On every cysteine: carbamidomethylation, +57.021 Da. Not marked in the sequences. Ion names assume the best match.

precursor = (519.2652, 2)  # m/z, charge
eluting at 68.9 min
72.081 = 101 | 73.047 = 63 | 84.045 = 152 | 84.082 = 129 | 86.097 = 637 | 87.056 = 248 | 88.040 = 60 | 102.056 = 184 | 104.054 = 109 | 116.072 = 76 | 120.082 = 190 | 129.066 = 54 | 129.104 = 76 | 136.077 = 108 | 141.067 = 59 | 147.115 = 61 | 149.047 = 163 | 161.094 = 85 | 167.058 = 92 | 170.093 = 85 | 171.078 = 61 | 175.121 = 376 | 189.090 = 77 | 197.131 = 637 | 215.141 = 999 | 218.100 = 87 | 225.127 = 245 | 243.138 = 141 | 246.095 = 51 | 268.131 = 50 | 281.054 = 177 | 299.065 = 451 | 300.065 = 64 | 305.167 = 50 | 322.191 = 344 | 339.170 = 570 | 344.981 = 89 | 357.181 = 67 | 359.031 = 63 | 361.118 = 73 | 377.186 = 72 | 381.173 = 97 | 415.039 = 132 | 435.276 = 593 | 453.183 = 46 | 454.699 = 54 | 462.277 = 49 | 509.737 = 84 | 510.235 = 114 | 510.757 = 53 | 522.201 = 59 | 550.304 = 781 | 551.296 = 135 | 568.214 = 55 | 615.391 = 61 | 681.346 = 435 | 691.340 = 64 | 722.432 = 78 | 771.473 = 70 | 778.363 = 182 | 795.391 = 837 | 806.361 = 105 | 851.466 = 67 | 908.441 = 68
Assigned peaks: y1 +R 175.121, y2 +F 322.191, y3 +L 435.276, y4 +D 550.304, y5 +M 681.346, y6 +N 795.391, b2 +EL 243.138, b3 +N 357.181, y2-17 305.167, y6-17 778.363, b2-18 225.127, b3-18 339.170, a1 102.056, a2 215.141, NM-28 internal 218.100, NM internal 246.095, imm. E-18 84.045, imm. L/I 86.097, imm. N 87.056, imm. D 88.040, imm. M 104.054, imm. F 120.082
Possible identities:
1. ELNMDLFR	firm, 99%
Mods: none
Molecular formula: C45H72N12O14S
Precursor error: +14.1 ppm
Share of listed intensity explained: 63%
Cleavages seen: 6 of 7
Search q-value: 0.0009
Order not shown by the fragments: E1-L2

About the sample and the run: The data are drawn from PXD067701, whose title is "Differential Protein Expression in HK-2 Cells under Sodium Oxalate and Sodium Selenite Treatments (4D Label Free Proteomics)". Biological source: Homo sapiens. Proteolysis: trypsin. For these measurements the instrument was Q Exactive and fragmentation was done by HCD.